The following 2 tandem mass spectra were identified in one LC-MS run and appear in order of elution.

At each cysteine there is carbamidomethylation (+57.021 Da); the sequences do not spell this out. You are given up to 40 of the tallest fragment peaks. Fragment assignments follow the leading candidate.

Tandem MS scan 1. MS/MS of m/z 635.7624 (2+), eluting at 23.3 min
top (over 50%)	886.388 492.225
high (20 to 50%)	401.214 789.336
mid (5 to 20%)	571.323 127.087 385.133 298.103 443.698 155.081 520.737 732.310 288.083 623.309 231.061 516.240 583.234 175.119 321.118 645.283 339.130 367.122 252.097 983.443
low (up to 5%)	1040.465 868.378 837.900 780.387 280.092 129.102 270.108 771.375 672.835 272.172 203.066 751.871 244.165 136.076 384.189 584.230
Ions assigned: 175.119 [y1+]; 401.214 [y3+]; 516.240 [y4+]; 645.283 [y5+]; 732.310 [y6+]; 789.336 [y7+]; 886.388 [y8+]; 443.698 [y8++]; 983.443 [y9+]; 492.225 [y9++]; 1040.465 [y10+]; 520.737 [y10++]; 231.061 [b2+]; 288.083 [b3+]; 385.133 [b4+]; 384.189 [y3-NH3+]; 868.378 [y8-H2O+]; 367.122 [b4-H2O+]; 203.066 [a2+]; 127.087 [internal GP-CO]; 155.081 [internal GP]; 270.108 [internal DGP]; 583.234 [internal PPGSED]
Putative IDs: {"DDGPPGSEDPER": "99%"}
Chemical formula: C50H75N15O24
Mass error: -0.5 ppm
Cleavages seen: 9 of 11
Organism: Homo sapiens
Order not fixed by the main ion series: P10-E11

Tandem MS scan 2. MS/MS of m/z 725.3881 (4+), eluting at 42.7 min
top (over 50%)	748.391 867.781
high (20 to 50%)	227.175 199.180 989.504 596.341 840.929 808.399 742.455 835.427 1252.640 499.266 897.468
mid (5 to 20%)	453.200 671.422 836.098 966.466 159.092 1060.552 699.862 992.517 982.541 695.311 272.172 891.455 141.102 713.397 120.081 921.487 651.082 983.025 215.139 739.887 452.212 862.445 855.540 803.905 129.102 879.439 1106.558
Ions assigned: 596.341 [y6+]; 699.862 [y13++]; 748.391 [y14++]; 499.266 [y14+++]; 840.929 [y16++]; 897.468 [y17++]; 1252.640 [y24++]; 835.427 [y24+++]; 867.781 [y25+++]; 651.082 [y25++++]; 891.455 [y26+++]; 227.175 [b2+]; 992.517 [b10+]; 983.025 [b19++]; 129.102 [y1-H2O+]; 739.887 [y14-NH3++]; 803.905 [y15-NH3++]; 199.180 [a2+]; 452.212 [internal PPGEA]; 159.092 [W immonium]
Putative IDs: {"LLAPPGEAWGILGQPPNRPNHSPPPSAK": "90%"}
Chemical formula: C132H204N38O36
Mass error: -2.3 ppm
Cleavages seen: 10 of 27
Organism: Homo sapiens
Order not fixed by the main ion series: P5-G10, G13-Q14, P16-P19, N20-S22, P23-K28

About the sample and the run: The sample was obtained from Homo sapiens. How were the ions fragmented? By HCD.